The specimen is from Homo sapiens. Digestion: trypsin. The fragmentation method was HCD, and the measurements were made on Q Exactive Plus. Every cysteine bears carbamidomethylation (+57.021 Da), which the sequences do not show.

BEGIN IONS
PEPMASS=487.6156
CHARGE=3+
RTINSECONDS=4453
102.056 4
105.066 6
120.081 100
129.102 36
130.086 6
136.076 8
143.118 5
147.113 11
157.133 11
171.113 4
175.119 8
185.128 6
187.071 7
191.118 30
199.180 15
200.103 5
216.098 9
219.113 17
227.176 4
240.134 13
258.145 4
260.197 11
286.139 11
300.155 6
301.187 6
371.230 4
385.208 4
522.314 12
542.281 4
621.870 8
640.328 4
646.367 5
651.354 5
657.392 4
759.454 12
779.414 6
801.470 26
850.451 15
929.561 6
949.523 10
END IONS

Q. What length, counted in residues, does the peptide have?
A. Number of residues: 13.

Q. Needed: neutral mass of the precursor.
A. In daltons, 1459.825, from (m/z − 1.00728) × 3.

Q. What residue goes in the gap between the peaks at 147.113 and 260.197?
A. It works out to 113.084, which fits leucine or isoleucine (L/I) (residue mass 113.084).

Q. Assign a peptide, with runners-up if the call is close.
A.
#1 FAALEKPTTLELK [99%]

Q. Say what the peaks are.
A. 120.081 [imm(F)]; 129.102 [y1-18]; 191.118 [a2]; 801.470 [y7]; 219.113 [b2]; 240.134 [internal EK-18]; 147.113 [y1]; 157.133 [internal AL-28]; 260.197 [y2]; 621.870 [y11^2]; 185.128 [internal AL]; 130.086 [y1-17]; 929.561 [y8]; 300.155 [internal PTT]; 102.056 [imm(E)]; 371.230 [y3-18]; 385.208 [internal AALE]; 258.145 [internal EK]; 657.392 [y12^2]; 542.281 [internal PTTLE]

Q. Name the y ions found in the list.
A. y1, y2, y7, y8, y11 and y12.

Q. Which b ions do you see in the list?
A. b2.